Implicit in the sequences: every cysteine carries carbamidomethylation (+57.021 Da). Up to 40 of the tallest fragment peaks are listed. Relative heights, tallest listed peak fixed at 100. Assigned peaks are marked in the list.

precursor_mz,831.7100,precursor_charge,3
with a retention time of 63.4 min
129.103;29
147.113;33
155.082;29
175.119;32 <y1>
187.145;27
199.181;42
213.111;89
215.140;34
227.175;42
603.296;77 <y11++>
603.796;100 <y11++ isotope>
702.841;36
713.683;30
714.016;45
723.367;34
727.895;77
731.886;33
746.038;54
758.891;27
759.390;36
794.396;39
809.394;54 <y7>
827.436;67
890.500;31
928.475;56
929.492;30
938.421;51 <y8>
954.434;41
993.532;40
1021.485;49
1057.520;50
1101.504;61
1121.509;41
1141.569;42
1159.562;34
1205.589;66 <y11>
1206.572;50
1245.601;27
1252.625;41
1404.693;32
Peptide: IDDPTDCQTLEPGLESIM[Oxidation]AESR
Estimated probability: 60%
Neutral mass: 2492.108 Da

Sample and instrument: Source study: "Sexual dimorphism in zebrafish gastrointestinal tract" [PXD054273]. The analysed material came from Danio rerio. Sample conditions: material: gastrointestinal tract. enzyme=trypsin. For these measurements the instrument was Q Exactive HF and fragmentation was done by HCD.